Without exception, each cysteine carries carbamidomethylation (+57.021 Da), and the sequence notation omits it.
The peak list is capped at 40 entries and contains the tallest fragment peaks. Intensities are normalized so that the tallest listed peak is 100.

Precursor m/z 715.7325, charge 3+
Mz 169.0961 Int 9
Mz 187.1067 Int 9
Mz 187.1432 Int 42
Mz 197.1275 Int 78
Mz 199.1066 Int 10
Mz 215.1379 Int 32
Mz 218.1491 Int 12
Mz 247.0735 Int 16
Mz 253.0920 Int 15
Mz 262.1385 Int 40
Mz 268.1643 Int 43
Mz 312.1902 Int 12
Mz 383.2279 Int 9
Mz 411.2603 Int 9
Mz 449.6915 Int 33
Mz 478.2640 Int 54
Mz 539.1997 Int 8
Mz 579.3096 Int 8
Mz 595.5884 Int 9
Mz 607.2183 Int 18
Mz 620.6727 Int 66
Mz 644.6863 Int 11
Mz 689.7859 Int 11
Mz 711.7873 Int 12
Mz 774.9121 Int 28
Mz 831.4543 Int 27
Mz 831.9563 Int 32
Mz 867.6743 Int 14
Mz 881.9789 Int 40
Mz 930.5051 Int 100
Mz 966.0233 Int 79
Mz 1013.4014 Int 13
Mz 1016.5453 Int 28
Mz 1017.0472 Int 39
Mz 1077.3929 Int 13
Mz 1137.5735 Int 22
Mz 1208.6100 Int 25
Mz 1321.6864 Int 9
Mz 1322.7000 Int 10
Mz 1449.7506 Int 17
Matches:
1. ITAPTLVQLATKDDVTPYAK	confident
Modifications: none; Formula: C97H161N23O31; Explained intensity: 79%; Bond coverage: 13 of 19; Protein match: Alpha/beta hydrolase (MSMEG_4450, A0R0N6); Position in protein: 243-262; Taxon: Mycolicibacterium smegmatis; Observed mass: 2144.176 Da; Residues the ladder does not order: T11-V15, P17-Y18, A19-K20
Fragment assignments:
Mz 169.0961 Int 9 AP internal
Mz 187.1067 Int 9 ?
Mz 187.1432 Int 42 a(2)
Mz 197.1275 Int 78 b(2)-H2O
Mz 199.1066 Int 10 PT internal
Mz 215.1379 Int 32 b(2)
Mz 218.1491 Int 12 y(2)
Mz 247.0735 Int 16 ?
Mz 253.0920 Int 15 ?
Mz 262.1385 Int 40 ?
Mz 268.1643 Int 43 b(3)-H2O
Mz 312.1902 Int 12 PTL internal
Mz 383.2279 Int 9 b(4)
Mz 411.2603 Int 9 PTLV internal
Mz 449.6915 Int 33 ?
Mz 478.2640 Int 54 y(4)
Mz 539.1997 Int 8 ?
Mz 579.3096 Int 8 y(5)
Mz 595.5884 Int 9 ?
Mz 607.2183 Int 18 ?
Mz 620.6727 Int 66 y(17)+++
Mz 644.6863 Int 11 ?
Mz 689.7859 Int 11 ?
Mz 711.7873 Int 12 ?
Mz 774.9121 Int 28 y(14)++
Mz 831.4543 Int 27 y(15)++
Mz 831.9563 Int 32 y(15)++ isotope
Mz 867.6743 Int 14 ?
Mz 881.9789 Int 40 y(16)++
Mz 930.5051 Int 100 y(17)++
Mz 966.0233 Int 79 y(18)++
Mz 1013.4014 Int 13 ?
Mz 1016.5453 Int 28 y(19)++
Mz 1017.0472 Int 39 y(19)++ isotope
Mz 1077.3929 Int 13 ?
Mz 1137.5735 Int 22 y(10)
Mz 1208.6100 Int 25 y(11)
Mz 1321.6864 Int 9 y(12)
Mz 1322.7000 Int 10 y(12) isotope
Mz 1449.7506 Int 17 y(13)

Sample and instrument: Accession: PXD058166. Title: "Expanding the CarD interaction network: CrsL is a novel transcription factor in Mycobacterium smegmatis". Sample origin: Mycolicibacterium smegmatis. Sample details: material: cells; genotype: ApeB-FLAG; treatment: anhydrotetracycline induction; dose: 10 ng/mL anhydrotetracycline; time: stationary phase (24 h); medium: Middlebrook 7H9 with 0.2% glycerol and 0.05% Tween 80; extract: anti-FLAG immunoprecipitation eluate. The protease used was trypsin. Spectra were recorded on Orbitrap Fusion Lumos using HCD fragmentation.